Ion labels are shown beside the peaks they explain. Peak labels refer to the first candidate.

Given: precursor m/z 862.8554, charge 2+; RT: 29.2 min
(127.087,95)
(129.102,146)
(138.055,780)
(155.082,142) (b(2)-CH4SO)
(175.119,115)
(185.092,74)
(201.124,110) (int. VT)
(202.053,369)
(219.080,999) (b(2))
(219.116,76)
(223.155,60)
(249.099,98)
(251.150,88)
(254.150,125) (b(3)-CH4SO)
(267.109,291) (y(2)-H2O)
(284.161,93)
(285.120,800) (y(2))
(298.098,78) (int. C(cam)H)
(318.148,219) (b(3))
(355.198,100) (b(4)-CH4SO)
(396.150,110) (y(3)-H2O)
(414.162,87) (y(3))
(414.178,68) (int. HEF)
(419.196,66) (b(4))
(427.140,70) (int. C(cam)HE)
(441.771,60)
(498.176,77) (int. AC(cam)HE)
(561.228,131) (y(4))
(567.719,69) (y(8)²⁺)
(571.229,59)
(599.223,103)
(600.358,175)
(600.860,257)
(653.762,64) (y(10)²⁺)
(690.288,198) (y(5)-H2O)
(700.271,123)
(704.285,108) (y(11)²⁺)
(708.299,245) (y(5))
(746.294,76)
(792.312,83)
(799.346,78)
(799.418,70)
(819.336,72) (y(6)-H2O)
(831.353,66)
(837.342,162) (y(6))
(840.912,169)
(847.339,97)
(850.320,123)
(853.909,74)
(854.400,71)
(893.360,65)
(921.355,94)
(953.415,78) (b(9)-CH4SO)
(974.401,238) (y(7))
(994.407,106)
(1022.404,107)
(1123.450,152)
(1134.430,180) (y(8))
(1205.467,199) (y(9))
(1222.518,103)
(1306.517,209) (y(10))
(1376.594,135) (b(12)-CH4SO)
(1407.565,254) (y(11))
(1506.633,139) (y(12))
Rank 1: AM(ox)VTTAC(cam)HEFFEHE, confident, 99%
Modifications: oxidation on M2 and carbamidomethylation on C7; Calculated mass: 1723.6970 Da; Error: -0.5 ppm; Bonds covered: 11 of 13; Source protein: Protein S100-B (S100B, P04271); Observed mass: 1723.696 Da; Order taken from the database: A1-M2, H13-E14

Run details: The sample was obtained from Homo sapiens. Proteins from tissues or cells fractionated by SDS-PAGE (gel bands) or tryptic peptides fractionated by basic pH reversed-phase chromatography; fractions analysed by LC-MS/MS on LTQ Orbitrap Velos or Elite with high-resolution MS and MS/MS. Sample details: clinical group: histologically normal; time: adult; material: natural killer cells; extract: basic reversed-phase peptide fractionation; method: basic reversed-phase fractionation, LTQ Orbitrap Elite; fraction: 26. Ion dissociation was performed by HCD.